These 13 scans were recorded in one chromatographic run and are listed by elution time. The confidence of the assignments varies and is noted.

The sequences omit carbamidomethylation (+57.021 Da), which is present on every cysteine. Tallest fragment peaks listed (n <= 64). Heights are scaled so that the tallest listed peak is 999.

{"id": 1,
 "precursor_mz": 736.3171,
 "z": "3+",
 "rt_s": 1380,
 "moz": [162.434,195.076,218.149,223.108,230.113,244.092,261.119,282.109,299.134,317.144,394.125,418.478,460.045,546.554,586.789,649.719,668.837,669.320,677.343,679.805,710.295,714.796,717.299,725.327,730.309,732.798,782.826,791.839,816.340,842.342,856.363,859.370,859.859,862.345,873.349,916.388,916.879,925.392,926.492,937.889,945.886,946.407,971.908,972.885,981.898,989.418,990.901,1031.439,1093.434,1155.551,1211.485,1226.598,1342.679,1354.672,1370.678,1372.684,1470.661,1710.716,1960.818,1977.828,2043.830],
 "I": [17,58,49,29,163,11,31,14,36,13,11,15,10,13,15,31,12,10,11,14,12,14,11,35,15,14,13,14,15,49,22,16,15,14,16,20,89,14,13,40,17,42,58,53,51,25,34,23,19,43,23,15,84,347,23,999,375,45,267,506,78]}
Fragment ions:
ion	m/z
y2	261.12
y7	842.34
y9	1093.43
y12^2	725.33
y16	1977.83
y16^2	989.42
b2	230.11
b3	317.14
y2-17	244.09
y14-17	1710.72
y16-17	1960.82
b3-18	299.13
b17-17	2043.83
precursor-18^3	730.31
internal-YDD	394.13
Interpretation: TQSYYDDLKNHHENNSNQ
Reliability: very likely, 90%
Other possibilities: -

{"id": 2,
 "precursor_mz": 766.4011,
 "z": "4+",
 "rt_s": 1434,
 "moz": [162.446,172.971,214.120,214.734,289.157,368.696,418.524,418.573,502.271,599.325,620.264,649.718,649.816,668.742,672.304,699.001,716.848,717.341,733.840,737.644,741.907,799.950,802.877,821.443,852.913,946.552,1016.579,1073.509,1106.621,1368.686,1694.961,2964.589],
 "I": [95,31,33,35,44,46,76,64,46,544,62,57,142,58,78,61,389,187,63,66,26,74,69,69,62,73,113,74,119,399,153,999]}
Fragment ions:
ion	m/z
y2	289.16
y4	502.27
y5	599.33
y6^2	368.70
b8	821.44
b16	1694.96
precursor-98^4	741.91
Interpretation: RGHSAQIAKPIRPGQPPVAS[Phospho]PTHPNVNR
Reliability: toss-up, 50%
Other possibilities: RGHSAQIAKPIRPGQPPVASPT[Phospho]HPNVNR (long shot, 5%)

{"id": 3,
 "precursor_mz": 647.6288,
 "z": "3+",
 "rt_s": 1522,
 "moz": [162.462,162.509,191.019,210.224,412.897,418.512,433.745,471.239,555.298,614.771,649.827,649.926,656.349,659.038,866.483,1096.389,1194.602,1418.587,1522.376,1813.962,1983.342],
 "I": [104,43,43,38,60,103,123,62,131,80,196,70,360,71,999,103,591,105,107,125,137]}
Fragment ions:
ion	m/z
y5	555.30
y6	656.35
y8	866.48
y8^2	433.75
Interpretation: KS[Phospho]SM[Oxidation]CSVAQPLTTAAHR
Reliability: long shot, 25%
Other possibilities: KSSM[Oxidation]CS[Phospho]VAQPLTTAAHR (long shot, 20%); KSS[Phospho]M[Oxidation]CSVAQPLTTAAHR (long shot, 15%)

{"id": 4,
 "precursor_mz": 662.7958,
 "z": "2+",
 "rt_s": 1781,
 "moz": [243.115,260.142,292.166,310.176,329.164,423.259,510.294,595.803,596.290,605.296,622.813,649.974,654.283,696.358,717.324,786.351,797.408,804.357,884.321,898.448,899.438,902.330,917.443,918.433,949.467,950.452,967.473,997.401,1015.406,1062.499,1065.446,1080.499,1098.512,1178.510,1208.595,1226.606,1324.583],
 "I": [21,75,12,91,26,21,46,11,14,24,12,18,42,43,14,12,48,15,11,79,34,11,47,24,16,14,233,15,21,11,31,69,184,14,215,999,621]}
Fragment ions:
ion	m/z
y2	310.18
y3	423.26
y4	510.29
y6	696.36
y7	797.41
y8	898.45
y9	1065.45
b2	260.14
b8	902.33
b9	1015.41
y2-18	292.17
y9-98	967.47
y10-98	1098.51
b2-17	243.12
b3-98	329.16
b7-98	717.32
b8-98	804.36
b8-18	884.32
b9-98	917.44
b9-18	997.40
b10-98	1080.50
precursor-17^2	654.28
precursor	1324.58
Interpretation: KMS[Phospho]TTGESLYK
Reliability: near certain, 98%
Other possibilities: -

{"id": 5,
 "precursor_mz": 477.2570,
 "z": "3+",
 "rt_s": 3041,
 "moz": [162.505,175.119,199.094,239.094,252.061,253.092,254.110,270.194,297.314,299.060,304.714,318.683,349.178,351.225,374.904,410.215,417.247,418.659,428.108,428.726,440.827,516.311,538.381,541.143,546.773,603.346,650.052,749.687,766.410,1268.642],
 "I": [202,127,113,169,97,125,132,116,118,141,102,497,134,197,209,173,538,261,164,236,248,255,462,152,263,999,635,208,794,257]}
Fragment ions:
ion	m/z
y1	175.12
y3	417.25
y4	516.31
y5	603.35
y6	766.41
Interpretation: RKS[Phospho]LVYSVLER
Reliability: very likely, 95%
Other possibilities: -

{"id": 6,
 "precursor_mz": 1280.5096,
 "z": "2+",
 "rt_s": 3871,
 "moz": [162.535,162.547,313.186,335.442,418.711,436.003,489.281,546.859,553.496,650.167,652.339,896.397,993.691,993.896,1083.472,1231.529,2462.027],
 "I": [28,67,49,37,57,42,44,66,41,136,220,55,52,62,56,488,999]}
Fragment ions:
ion	m/z
y4	489.28
y5	652.34
y7	896.40
b3	313.19
y17-98^2	993.90
precursor-98^2	1231.53
Interpretation: VVNYSQFNES[Phospho]DDADEDYGREK
Reliability: toss-up, 50%
Other possibilities: VVNYS[Phospho]QFNESDDADEDYGREK (long shot, 35%)

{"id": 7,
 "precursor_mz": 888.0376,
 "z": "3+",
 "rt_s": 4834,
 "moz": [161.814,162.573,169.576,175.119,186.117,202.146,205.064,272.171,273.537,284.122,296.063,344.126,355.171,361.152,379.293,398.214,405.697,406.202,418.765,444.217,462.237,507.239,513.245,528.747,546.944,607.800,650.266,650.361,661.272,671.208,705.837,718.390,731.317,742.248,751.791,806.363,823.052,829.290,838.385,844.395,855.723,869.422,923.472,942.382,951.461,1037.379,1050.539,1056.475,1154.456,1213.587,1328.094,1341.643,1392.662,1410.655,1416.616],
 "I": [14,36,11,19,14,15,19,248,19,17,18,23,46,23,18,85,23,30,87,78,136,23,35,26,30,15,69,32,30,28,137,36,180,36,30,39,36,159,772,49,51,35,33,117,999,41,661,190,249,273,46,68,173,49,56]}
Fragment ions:
ion	m/z
y1	175.12
y2	272.17
y6	742.25
y7	829.29
y8	942.38
y10	1154.46
b4	444.22
b7^2	355.17
b8	838.39
b9	951.46
b10	1050.54
b11	1213.59
b12	1341.64
y4-98	398.21
y5-98	513.25
y7-98	731.32
y8-98	844.40
y10-98	1056.48
y10-98^2	528.75
b13-98	1410.66
b13-98^2	705.84
a9	923.47
internal-QS[Phospho]	296.06
Interpretation: ARTDHGAEIVYQS[Phospho]PDISMDGS[Phospho]PR
Reliability: near certain, 99%
Other possibilities: -

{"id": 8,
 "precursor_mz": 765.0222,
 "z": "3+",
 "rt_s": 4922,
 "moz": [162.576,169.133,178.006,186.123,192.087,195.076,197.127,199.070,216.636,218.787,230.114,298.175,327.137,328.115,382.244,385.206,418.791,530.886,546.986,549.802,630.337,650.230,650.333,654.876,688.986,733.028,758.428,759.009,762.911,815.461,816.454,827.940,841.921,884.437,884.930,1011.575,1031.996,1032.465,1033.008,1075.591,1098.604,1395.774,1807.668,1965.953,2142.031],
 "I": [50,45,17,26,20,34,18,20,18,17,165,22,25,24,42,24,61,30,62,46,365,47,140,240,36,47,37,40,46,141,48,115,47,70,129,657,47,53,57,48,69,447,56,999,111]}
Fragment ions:
ion	m/z
y6	630.34
y7	758.43
y8	815.46
y10	1011.58
y11	1098.60
y11^2	549.80
y13^2	654.88
y14	1395.77
y15^2	762.91
y19^2	1032.47
b2	230.11
y19-98	1965.95
precursor-18^3	759.01
internal-PV-28	169.13
internal-GK	186.12
internal-PV	197.13
internal-SPL	298.18
internal-PVGK	382.24
internal-SPLS	385.21
Interpretation: TQNS[Phospho]EEESPLSPVGKPMGIGR
Reliability: very likely, 85%
Other possibilities: -

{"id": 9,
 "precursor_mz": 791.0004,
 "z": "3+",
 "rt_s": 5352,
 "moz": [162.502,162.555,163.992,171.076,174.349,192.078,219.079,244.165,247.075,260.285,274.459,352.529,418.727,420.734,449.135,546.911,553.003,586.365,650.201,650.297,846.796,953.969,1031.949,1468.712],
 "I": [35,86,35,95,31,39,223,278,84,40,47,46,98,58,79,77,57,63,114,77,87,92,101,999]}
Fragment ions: no ion series assigned
Interpretation: none found

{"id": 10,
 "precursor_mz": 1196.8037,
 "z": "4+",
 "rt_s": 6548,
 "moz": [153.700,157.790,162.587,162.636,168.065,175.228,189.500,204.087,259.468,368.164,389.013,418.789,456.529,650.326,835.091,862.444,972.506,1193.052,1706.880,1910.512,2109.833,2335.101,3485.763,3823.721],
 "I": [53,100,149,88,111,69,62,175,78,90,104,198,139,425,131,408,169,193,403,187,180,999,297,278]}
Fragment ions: no ion series assigned
Interpretation: unassigned

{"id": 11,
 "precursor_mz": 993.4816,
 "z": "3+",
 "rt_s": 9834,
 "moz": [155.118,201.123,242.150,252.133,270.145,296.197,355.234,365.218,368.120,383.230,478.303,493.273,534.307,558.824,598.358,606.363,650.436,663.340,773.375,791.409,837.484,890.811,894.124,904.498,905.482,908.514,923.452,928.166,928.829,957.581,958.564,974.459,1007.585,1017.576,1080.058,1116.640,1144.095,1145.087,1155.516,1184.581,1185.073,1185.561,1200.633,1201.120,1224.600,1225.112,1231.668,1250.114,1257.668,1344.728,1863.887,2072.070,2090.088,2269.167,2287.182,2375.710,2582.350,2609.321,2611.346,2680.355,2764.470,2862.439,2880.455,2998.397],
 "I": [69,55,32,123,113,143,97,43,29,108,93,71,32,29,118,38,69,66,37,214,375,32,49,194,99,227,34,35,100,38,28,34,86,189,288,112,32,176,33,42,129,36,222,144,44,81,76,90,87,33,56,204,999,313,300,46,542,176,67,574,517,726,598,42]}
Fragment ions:
ion	m/z
y4	534.31
y5	663.34
y6	791.41
y7	904.50
y8	1017.58
y9	1116.64
y9^2	558.82
y10	1231.67
y17	2090.09
y21	2611.35
b2	201.12
b3	368.12
y17-18	2072.07
y18-98^2	1080.06
y19-98	2287.18
y19-98^2	1144.10
y19-17^2	1184.58
y20-98^2	1200.63
y22-98	2680.36
b3-98	270.15
b4-98	383.23
b16-98	1863.89
internal-LQ	242.15
internal-LLQ	355.23
Interpretation: ISS[Phospho]LLQS[Phospho]PSFREELDVLIQEQMKK
Reliability: very likely, 95%
Other possibilities: -

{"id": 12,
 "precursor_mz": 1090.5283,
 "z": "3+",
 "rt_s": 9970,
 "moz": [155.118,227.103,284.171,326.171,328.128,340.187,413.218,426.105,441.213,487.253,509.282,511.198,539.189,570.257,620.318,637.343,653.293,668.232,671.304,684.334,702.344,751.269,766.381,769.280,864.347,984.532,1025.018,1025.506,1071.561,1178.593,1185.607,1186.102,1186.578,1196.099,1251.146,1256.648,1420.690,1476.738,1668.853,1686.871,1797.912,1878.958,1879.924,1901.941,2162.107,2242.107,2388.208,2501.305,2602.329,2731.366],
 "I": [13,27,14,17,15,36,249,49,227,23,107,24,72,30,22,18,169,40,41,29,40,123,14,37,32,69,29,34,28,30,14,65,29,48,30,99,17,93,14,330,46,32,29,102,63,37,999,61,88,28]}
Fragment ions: no ion series assigned
Interpretation: unknown

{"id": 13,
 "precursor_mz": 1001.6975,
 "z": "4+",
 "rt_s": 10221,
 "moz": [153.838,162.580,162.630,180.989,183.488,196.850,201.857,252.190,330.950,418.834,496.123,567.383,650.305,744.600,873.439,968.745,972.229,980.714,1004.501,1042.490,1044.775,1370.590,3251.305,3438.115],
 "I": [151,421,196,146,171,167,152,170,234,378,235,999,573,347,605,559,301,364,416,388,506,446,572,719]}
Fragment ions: no ion series assigned
Interpretation: unknown

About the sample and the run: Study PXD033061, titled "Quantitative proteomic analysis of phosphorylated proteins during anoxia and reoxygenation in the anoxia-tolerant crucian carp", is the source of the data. Species of origin: Carassius carassius. Sample conditions: material: brain; extract: phosphopeptides (TiO2 enrichment). Enzymatic digestion was performed using trypsin. For these measurements the instrument was Q Exactive.